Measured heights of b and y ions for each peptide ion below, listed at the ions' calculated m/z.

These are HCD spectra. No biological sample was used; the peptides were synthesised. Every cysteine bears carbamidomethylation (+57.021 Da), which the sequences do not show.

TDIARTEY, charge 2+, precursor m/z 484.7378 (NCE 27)
- 182.081 410 [y_1]
- 217.082 519 [b_2]
- 330.166 70 [b_3]
- 376.701 90 [y_6++]
- 394.201 40 [b_7++]
- 557.304 40 [b_5]
- 568.273 160 [y_4]
- 639.310 919 [y_5]
- 658.352 40 [b_6]
- 752.394 999 [y_6]
- 787.394 220 [b_7]
- 867.421 290 [y_7]

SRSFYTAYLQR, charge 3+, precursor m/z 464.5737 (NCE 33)
- 175.119 256 [y_1]
- 208.634 23 [y_3++]
- 244.140 35 [b_2]
- 290.166 35 [y_4++]
- 303.178 360 [y_2]
- 331.172 81 [b_3]
- 371.680 58 [b_6++]
- 416.262 743 [y_3]
- 478.241 407 [b_4]
- 579.325 999 [y_4]
- 641.304 383 [b_5]
- 650.362 569 [y_5]
- 742.352 174 [b_6]
- 751.410 186 [y_6]
- 813.389 221 [b_7]
- 976.452 23 [b_8]

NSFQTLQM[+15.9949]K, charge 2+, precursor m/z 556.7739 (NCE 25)
- 147.113 120 [y_1]
- 202.082 669 [b_2]
- 294.148 290 [y_2]
- 349.151 509 [b_3]
- 382.702 100 [y_6++]
- 422.207 310 [y_3]
- 456.236 559 [y_7++]
- 477.209 120 [b_4]
- 499.752 200 [y_8++]
- 535.291 380 [y_4]
- 578.257 80 [b_5]
- 636.339 999 [y_5]
- 691.341 50 [b_6]
- 764.397 949 [y_6]
- 819.400 40 [b_7]
- 911.466 799 [y_7]
- 966.435 30 [b_8]
- 998.498 70 [y_8]

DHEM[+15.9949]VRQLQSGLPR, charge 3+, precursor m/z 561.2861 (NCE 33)
- 175.119 75 [y_1]
- 253.093 999 [b_2]
- 272.172 89 [y_2]
- 382.136 209 [b_3]
- 392.674 30 [b_6++]
- 442.277 104 [y_4]
- 456.703 75 [b_7++]
- 513.245 60 [b_8++]
- 527.809 179 [y_9++]
- 529.171 45 [b_4]
- 529.309 358 [y_5]
- 577.344 253 [y_10++]
- 620.791 15 [b_10++]
- 628.240 30 [b_5]
- 649.301 60 [b_11++]
- 650.861 313 [y_11++]
- 657.368 209 [y_6]
- 715.383 850 [y_12++]
- 770.452 75 [y_7]
- 898.510 60 [y_8]

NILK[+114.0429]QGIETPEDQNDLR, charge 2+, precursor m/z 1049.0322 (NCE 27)
- 175.119 60 [y_1]
- 228.134 270 [b_2]
- 288.203 290 [y_2]
- 341.218 180 [b_3]
- 403.230 60 [y_3]
- 517.273 50 [y_4]
- 583.356 190 [b_4]
- 645.331 190 [y_5]
- 711.415 180 [b_5]
- 760.358 80 [y_6]
- 878.927 400 [y_14++]
- 881.520 180 [b_7]
- 935.469 340 [y_15++]
- 986.454 999 [y_8]
- 992.011 160 [y_16++]
- 1010.563 160 [b_8]
- 1087.501 480 [y_9]
- 1111.611 180 [b_9]
- 1216.544 539 [y_10]
- 1329.628 170 [y_11]
- 1386.650 959 [y_12]
- 1514.708 480 [y_13]
- 1756.846 120 [y_14]

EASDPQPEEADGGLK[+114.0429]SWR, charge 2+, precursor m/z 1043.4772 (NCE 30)
- 175.119 70 [y_1]
- 201.087 40 [b_2]
- 288.119 10 [b_3]
- 361.198 50 [y_2]
- 403.146 150 [b_4]
- 448.230 160 [y_3]
- 500.199 70 [b_5]
- 628.257 200 [b_6]
- 690.368 90 [y_4]
- 729.852 480 [y_12++]
- 793.882 20 [y_13++]
- 803.452 40 [y_5]
- 842.408 360 [y_14++]
- 854.353 20 [b_8]
- 860.474 60 [y_6]
- 899.921 30 [y_15++]
- 917.495 400 [y_7]
- 983.395 10 [b_9]
- 1032.522 200 [y_8]
- 1103.559 250 [y_9]
- 1232.602 130 [y_10]
- 1361.644 50 [y_11]
- 1458.697 999 [y_12]
- 1586.756 30 [y_13]
- 1683.808 70 [y_14]

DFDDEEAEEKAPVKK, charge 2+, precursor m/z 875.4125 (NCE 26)
- 147.113 390 [y_1]
- 263.103 260 [b_2]
- 275.208 480 [y_2]
- 374.276 50 [y_3]
- 378.130 210 [b_3]
- 471.329 999 [y_4]
- 493.157 300 [b_4]
- 542.366 559 [y_5]
- 564.817 60 [y_10++]
- 622.199 260 [b_5]
- 629.338 599 [y_11++]
- 670.461 340 [y_6]
- 686.851 559 [y_12++]
- 744.365 739 [y_13++]
- 751.242 280 [b_6]
- 799.504 380 [y_7]
- 802.360 120 [b_14++]
- 817.899 749 [y_14++]
- 822.279 240 [b_7]
- 928.546 350 [y_8]
- 951.321 220 [b_8]
- 999.583 559 [y_9]
- 1080.364 220 [b_9]
- 1128.626 430 [y_10]
- 1257.668 170 [y_11]
- 1279.496 619 [b_11]
- 1372.695 90 [y_12]
- 1475.617 360 [b_13]
- 1487.722 80 [y_13]
- 1603.712 60 [b_14]